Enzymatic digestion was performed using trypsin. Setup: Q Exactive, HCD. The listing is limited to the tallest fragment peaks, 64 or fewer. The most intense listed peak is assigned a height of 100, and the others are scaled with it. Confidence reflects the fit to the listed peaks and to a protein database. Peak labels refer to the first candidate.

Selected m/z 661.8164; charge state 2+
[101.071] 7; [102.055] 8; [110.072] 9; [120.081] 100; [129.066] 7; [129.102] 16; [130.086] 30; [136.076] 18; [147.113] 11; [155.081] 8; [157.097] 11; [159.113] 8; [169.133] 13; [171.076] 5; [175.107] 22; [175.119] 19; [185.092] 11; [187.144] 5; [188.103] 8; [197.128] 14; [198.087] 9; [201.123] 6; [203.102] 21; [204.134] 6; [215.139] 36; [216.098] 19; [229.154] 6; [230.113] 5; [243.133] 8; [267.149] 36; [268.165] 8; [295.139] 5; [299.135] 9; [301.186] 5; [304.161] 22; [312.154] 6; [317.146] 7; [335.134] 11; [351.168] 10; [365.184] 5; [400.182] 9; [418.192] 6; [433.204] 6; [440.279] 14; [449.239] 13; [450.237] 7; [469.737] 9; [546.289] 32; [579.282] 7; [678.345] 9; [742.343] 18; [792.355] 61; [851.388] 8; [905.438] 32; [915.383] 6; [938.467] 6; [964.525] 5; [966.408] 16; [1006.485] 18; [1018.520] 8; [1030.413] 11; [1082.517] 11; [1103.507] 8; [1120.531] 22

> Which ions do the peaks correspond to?
175.119 y(1) +R
304.161 y(2) +E
433.204 y(3) +E
546.289 y(4) +L
792.355 y(6) +MD
905.438 y(7) +L
1006.485 y(8) +T
1120.531 y(9) +N
203.102 b(2) +TT
317.146 b(3) +N
418.192 b(4) +T
1103.507 y(9)-NH3
185.092 b(2)-H2O
299.135 b(3)-H2O
400.182 b(4)-H2O
175.107 a(2)
102.055 immonium E

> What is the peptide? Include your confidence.
TTNTLMDLEER
Posterior probability: 99%
Lower-ranked matches: -

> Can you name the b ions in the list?
b2, b3 and b4.